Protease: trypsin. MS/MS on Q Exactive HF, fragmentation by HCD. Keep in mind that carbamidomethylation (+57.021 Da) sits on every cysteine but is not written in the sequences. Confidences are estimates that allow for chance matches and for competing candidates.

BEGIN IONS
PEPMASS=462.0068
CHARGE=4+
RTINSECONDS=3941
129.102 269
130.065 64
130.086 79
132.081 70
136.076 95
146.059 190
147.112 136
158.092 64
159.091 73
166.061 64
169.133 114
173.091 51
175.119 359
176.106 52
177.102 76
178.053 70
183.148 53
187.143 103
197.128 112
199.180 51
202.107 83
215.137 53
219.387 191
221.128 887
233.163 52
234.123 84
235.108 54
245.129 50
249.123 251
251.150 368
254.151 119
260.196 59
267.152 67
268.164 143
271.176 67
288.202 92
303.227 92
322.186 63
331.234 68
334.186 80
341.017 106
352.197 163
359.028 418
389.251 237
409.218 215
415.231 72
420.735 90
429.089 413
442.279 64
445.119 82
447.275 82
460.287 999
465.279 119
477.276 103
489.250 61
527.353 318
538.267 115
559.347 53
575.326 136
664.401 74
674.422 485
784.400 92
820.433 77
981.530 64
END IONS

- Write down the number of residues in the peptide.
  Peptide length = 16 residues.

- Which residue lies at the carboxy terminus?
  Residue: arginine (R).

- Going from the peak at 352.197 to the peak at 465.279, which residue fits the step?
  The interval measures 113.082 and matches leucine or isoleucine (L/I), residue mass 113.084.

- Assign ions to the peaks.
  y1 (175.119), y2 (288.202), y3 (389.251), y4 (460.287), y7 (820.433), b2 (251.150), b3 (352.197), b4 (465.279), b7 (784.400), y1-NH3 (158.092), y2-NH3 (271.176), y4-H2O (442.279), b3-H2O (334.186), b4-H2O (447.275)

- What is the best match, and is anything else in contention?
  LHTLFGDKLCTVATLR 0.99

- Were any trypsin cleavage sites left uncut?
  1 missed, following K8.

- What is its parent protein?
  Albumin (ALB, P02768), residues 90 to 105.